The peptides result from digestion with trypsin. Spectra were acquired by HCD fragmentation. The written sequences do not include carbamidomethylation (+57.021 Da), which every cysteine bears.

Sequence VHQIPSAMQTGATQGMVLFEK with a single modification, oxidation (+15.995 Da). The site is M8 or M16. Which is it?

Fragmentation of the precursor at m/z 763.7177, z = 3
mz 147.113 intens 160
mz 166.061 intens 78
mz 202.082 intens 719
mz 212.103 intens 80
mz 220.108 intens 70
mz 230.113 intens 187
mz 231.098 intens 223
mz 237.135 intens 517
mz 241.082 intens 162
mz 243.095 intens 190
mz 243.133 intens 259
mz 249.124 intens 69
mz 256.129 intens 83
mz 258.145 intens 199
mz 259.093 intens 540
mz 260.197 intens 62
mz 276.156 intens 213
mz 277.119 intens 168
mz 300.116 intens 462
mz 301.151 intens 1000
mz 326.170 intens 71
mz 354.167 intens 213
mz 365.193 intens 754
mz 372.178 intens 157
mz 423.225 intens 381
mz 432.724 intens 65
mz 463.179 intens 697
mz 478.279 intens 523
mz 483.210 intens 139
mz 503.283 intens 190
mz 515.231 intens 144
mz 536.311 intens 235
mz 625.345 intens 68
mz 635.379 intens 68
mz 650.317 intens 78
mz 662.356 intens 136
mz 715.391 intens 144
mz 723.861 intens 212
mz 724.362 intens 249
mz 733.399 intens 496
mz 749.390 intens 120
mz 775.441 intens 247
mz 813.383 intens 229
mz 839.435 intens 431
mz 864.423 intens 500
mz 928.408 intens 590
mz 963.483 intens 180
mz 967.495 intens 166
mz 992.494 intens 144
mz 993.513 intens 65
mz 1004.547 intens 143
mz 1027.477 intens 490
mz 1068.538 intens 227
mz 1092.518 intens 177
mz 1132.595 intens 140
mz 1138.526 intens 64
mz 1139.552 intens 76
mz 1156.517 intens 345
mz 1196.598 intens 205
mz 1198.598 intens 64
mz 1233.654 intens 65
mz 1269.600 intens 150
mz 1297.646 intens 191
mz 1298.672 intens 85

VHQIPSAMQTGATQGM[Oxidation]VLFEK, modified at M16. M16 accounts for y7 at 839.435, y9 at 1068.538 and y11 at 1196.598, which M8 cannot do.

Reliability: 99%
Ions assigned:
147.113	y1
212.103	int(TGA-H2O)
230.113	int(TGA)
237.135	b2
256.129	int(PSA)
258.145	y2-H2O
276.156	y2
301.151	int(ATQ)
365.193	b3
423.225	y3
432.724	b8^2
478.279	b4
515.231	int(PSAMQ)
536.311	y4
635.379	y5
662.356	b6
715.391	b7-H2O
733.399	b7
839.435	y7
967.495	y8
992.494	b9
1004.547	y9-CH4SO
1068.538	y9
1132.595	y11-CH4SO
1196.598	y11
1233.654	y12-CH4SO
1297.646	y12
Probably mixed in: EEIEVDYM[Oxidation]GGEIK/2 at m/z 764.35, with b2 259.093, y2 260.197, b3 372.178, y5 503.283, y6 650.317, y7 813.383, y8 928.408, y9 1027.477, y10 1156.517, y11 1269.600